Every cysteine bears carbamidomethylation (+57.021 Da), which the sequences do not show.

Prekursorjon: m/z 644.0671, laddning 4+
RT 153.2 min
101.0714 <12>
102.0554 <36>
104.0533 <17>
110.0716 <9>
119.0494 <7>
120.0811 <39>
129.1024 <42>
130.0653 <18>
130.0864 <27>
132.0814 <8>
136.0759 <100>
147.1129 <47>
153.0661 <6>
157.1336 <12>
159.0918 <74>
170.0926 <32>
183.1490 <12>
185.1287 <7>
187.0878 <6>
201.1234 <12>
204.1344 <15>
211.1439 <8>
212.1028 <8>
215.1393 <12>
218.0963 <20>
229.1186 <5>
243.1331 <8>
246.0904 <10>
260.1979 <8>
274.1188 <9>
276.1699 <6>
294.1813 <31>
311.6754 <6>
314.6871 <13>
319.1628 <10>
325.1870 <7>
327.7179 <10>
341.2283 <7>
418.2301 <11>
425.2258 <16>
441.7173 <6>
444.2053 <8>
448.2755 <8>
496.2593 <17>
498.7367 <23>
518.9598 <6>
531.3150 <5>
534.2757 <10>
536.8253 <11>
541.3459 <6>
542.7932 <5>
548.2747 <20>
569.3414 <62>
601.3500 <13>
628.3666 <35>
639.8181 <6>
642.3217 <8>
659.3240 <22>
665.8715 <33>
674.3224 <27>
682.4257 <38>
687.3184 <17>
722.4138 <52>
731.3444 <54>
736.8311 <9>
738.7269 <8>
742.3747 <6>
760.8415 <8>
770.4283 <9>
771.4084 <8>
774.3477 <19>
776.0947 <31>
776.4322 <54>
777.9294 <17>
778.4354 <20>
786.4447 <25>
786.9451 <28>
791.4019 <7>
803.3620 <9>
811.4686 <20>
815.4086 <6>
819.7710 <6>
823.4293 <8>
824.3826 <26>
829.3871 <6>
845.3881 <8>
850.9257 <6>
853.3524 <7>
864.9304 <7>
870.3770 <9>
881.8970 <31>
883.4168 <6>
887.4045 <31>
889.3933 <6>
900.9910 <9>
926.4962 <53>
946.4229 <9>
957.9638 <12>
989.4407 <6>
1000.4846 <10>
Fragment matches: 102.0554 = imm E; 104.0533 = imm M; 120.0811 = imm F; 129.1024 = y(1)-H2O; 130.0864 = y(1)-NH3; 136.0759 = imm Y; 147.1129 = y(1); 157.1336 = a(2); 159.0918 = imm W; 185.1287 = b(2); 201.1234 = int(VE-CO); 215.1393 = int(EL-CO); 229.1186 = int(VE); 243.1331 = int(EL); 276.1699 = b(5)-H2O²⁺; 294.1813 = y(2); 341.2283 = b(3); 425.2258 = y(3); 496.2593 = y(4); 541.3459 = a(5); 548.2747 = b(9)-NH3²⁺; 569.3414 = b(5); 642.3217 = b(11)²⁺; 659.3240 = y(5); 674.3224 = y(12)²⁺; 682.4257 = b(6); 731.3444 = y(13)²⁺; 774.3477 = y(6); 811.4686 = b(7); 824.3826 = y(14)²⁺; 845.3881 = y(7); 864.9304 = b(15)²⁺; 881.8970 = y(15)²⁺; 926.4962 = b(8); 957.9638 = b(17)²⁺
ID: ALRVELEDWNGRTSTADYAMFK, probability 0.99
Mods: none
Formula: C113H173N31O36S
Precursor mass error: +0.5 ppm
Intensity explained: 52%
Source protein: Fibrinogen gamma chain (FGG, P02679)

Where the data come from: Organism: Homo sapiens. The sample: method: Q Exactive, LC-MS/MS. Fragmentation by HCD.